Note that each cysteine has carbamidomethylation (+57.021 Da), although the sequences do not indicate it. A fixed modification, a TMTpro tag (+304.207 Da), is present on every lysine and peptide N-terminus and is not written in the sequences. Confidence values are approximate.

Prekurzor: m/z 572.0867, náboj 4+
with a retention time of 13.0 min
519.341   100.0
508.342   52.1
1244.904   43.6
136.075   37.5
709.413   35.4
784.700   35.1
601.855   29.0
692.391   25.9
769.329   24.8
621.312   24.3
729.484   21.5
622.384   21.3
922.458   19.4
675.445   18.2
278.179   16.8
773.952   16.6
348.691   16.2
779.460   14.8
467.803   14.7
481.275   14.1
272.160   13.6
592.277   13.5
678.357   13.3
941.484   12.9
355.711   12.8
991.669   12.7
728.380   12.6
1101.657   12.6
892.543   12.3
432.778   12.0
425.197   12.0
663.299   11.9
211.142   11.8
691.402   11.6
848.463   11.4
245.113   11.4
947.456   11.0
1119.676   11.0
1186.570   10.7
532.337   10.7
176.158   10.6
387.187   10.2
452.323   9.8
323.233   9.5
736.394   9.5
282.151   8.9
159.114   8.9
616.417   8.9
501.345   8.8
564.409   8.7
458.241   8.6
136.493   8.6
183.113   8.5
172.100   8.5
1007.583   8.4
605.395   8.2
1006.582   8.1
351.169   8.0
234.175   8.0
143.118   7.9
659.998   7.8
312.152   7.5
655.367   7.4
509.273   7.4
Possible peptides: {"TIPLYNLTGLSVSNGK": 0.99}
PTMs: only the fixed ones | Formula: C91[13C]14H175N21[15N]4O30 | Calculated monoisotopic mass: 2284.3288 Da | Precursor mass error: -4.8 ppm | Explained intensity: 37% | Bonds covered: 8 of 15 | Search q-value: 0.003 | Order not fixed by the main ion series: T1-I2, P3-L4, T8-V12, G15-K16
Ions assigned: 136.075 imm(Y); 272.160 int LTG; 501.345 b2-18; 508.342 y2; 519.341 b2; 622.384 y3; 691.402 y4-18; 692.391 y4-17; 709.413 y4; 729.484 b4; 892.543 b5; 1006.582 b6; 1007.583 b6 isotope; 1101.657 b7-18; 1119.676 b7

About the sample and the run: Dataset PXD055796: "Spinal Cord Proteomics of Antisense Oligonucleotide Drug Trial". The sample was sourced from Homo sapiens. The peptides result from digestion with trypsin. Peptides were fragmented with HCD and the spectra were recorded on Orbitrap Astral.